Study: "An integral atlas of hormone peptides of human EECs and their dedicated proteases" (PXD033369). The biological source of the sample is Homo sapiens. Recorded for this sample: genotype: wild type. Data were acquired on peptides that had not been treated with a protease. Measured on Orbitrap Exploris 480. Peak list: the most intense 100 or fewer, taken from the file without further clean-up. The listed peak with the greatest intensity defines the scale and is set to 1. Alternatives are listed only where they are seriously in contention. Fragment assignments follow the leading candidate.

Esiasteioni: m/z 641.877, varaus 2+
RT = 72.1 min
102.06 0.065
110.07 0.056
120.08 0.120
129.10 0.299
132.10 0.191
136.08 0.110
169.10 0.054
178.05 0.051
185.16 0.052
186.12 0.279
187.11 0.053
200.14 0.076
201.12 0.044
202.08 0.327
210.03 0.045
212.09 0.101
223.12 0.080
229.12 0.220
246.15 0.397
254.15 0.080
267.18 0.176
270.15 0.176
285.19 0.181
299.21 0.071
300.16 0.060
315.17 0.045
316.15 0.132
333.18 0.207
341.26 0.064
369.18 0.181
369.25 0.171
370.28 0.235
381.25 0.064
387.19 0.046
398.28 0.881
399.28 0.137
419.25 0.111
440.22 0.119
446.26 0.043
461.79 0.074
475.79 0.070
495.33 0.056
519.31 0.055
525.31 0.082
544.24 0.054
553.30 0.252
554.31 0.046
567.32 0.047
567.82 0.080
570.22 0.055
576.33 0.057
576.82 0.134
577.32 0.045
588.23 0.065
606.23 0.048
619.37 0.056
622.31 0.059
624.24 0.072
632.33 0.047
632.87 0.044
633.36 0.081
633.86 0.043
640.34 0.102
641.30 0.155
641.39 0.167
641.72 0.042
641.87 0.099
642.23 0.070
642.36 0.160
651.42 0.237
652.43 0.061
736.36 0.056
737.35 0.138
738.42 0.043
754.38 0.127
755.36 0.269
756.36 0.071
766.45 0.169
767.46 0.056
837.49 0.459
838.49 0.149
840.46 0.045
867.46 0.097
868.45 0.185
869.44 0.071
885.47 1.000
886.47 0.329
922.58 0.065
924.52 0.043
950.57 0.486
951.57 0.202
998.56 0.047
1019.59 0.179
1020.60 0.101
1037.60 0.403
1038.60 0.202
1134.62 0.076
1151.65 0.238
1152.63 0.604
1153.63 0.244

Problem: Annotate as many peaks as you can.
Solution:
mz,ion
132.10,y1
246.15,y2
333.18,y3
446.26,y4
632.33,y6
885.47,y9
998.56,y10
186.12,b2
285.19,b3
398.28,b4
495.33,b5
651.42,b7
766.45,b8
837.49,b9
419.25,b9^2+
950.57,b10
475.79,b10^2+
1037.60,b11
519.31,b11^2+
1151.65,b12
576.33,b12^2+
229.12,y2-NH3
315.17,y3-H2O
316.15,y3-NH3
867.46,y9-H2O
868.45,y9-NH3
169.10,b2-NH3
267.18,b3-H2O
381.25,b4-NH3
1019.59,b11-H2O
1134.62,b12-NH3
567.32,b12-H2O^2+
567.82,b12-NH3^2+
370.28,a4
922.58,a10
632.87,p-H2O^2+
633.36,p-NH3^2+
641.87,p^2+
201.12,internal LS
202.08,internal SN
254.15,internal PGV
300.16,internal DAL
341.26,internal KVL
369.18,internal PGVD
387.19,internal DALS
440.22,internal PGVDA
553.30,internal PGVDAL
399.28,b4 iso1
554.31,internal PGVDAL iso1
633.86,p-NH3^2+ iso1
652.43,b7 iso1
767.46,b8 iso1
838.49,b9 iso1
869.44,y9-NH3 iso1
886.47,y9 iso1
951.57,b10 iso1
1020.60,b11-H2O iso1
1038.60,b11 iso1

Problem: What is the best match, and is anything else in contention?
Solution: GKVLPGVDALSNI (confident, 99%)

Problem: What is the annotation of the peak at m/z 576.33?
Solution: The signal at m/z 576.33 is annotated b12^2+: the first 12 residues (GKVLPGVDALSN), charge 2+.

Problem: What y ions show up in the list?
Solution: y1, y2, y3, y4, y6, y9 and y10.

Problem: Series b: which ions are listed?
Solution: b2, b3, b4, b5, b7, b8, b9, b10, b11 and b12.

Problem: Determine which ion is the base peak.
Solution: The peak at m/z 885.47 is the ion y9, which here means the last 9 residues (PGVDALSNI), charge 1+.